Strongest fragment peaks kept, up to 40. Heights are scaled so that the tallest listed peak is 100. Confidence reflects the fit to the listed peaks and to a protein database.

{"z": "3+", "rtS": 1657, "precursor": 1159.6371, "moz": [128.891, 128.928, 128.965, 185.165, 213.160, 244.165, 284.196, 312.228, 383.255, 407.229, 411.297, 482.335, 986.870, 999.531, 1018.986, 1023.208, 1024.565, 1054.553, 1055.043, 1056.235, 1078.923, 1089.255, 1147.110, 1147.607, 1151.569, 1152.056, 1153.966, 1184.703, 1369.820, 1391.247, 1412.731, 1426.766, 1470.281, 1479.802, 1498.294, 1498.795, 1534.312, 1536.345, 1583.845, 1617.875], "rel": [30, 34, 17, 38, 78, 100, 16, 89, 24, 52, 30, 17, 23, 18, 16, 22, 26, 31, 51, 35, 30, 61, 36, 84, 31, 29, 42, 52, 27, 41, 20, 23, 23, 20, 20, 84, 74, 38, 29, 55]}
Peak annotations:
  244.165 y2
  407.229 y3
  1184.703 y12
  1369.820 y14
  1498.294 y30^2
  213.160 b2
  312.228 b3
  411.297 b4
  482.335 b5
  1054.553 b21^2
  1147.110 b23^2
  1470.281 b31-18^2
  185.165 a2
  1153.966 parent-17^3
  1147.607 b23^2 isotope
What it could be:
1. LVVVAGSAGNGKEERPTPMVDGKPGLAGGIVIYPK, 60%

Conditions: The analysed material came from Akkermansia muciniphila ATCC BAA-835. Sample conditions: strain: MucT (ATCC BAA-835); material: cells; medium: basal medium; treatment: vehicle control; time: 21 h. Peptides were produced with trypsin as the protease. Measured on Orbitrap Exploris 480 (HCD).